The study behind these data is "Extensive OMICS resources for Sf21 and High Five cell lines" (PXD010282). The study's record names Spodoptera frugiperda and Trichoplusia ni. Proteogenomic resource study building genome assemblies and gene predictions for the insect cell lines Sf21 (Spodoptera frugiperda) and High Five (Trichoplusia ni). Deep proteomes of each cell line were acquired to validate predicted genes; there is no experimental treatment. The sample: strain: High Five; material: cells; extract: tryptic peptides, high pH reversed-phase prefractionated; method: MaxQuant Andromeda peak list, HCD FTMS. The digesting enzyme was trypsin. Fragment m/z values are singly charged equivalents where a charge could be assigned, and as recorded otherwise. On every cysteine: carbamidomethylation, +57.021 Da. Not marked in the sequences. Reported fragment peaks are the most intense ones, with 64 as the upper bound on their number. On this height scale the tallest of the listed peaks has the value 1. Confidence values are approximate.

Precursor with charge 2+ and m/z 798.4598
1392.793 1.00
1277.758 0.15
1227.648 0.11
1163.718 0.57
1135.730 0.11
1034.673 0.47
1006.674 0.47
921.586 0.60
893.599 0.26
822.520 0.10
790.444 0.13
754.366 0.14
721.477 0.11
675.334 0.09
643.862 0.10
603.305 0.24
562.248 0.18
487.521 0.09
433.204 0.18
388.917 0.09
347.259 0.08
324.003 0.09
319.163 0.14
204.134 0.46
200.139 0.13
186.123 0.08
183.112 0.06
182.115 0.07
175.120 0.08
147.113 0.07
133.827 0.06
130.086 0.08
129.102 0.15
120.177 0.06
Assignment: VLRPGVVTVIENDGK
P(correct): 0.99
Molecular formula: C70H122N20O22; Error: +0.5 ppm; Bond coverage: 9 of 14; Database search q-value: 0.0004; Source protein: F-ATPase delta subunit (LOC113497650, A0A7E5VYC2); Position in protein: 70-84; Taxon: Trichoplusia ni; Precursor neutral mass: 1594.905 Da; Cleavage: one end was not made by the enzyme; Residues whose order the peaks leave open: V1-R3, P4-V7
Interpreted peaks: y1-H2O = 129.102; y1-NH3 = 130.086; y1 = 147.113; y2-H2O = 186.123; y2 = 204.134; y3 = 319.163; y4 = 433.204; y5 = 562.248; y6 = 675.334; b7 = 721.477; b8 = 822.520; a9 = 893.599; b9 = 921.586; a10 = 1006.674; b10 = 1034.673; b11 = 1163.718; y12 = 1227.648; b12 = 1277.758; b13 = 1392.793